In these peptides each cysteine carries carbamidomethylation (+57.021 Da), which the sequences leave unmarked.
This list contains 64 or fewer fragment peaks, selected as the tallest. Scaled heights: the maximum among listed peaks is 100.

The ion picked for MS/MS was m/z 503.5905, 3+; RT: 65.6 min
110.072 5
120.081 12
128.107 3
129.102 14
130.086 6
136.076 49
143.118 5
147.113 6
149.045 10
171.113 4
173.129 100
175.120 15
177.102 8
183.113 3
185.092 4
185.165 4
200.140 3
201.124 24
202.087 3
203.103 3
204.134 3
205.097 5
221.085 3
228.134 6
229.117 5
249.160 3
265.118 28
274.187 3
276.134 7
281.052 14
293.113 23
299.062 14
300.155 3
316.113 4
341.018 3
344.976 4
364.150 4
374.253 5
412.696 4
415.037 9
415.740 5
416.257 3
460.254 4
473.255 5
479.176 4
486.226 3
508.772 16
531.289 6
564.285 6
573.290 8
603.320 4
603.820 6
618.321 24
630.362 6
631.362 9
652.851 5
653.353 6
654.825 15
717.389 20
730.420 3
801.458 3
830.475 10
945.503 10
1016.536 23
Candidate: SLYEADLVDEAKR
Reliability: almost certain, 99%
Modified residues: none | Calculated mass: 1507.7518 Da | Mass error: -1.4 ppm | Intensity explained: 65% | Backbone bonds with an ion: 9 of 12 | Source protein: Phosphoglycerate kinase (pgk, Q8XD03) | Residues: 232-244 | Taxon: Escherichia coli | Observed mass: 1507.750 Da
Ion assignments:
175.120	y1
374.253	y3
618.321	y5
717.389	y6
830.475	y7
415.740	y7^2+
945.503	y8
473.255	y8^2+
1016.536	y9
508.772	y9^2+
573.290	y10^2+
654.825	y11^2+
201.124	b2
564.285	y10-H2O^2+
183.113	b2-H2O
173.129	a2
200.140	AK internal
229.117	DL internal
265.118	YE-CO internal
293.113	YE internal
300.155	ADL internal
316.113	EAD internal
364.150	YEA internal
479.176	YEAD internal
136.076	immonium Y

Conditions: Taxon: Escherichia coli. The proteins had been digested by trypsin. The spectra come from Q Exactive Plus, and fragmentation was by HCD.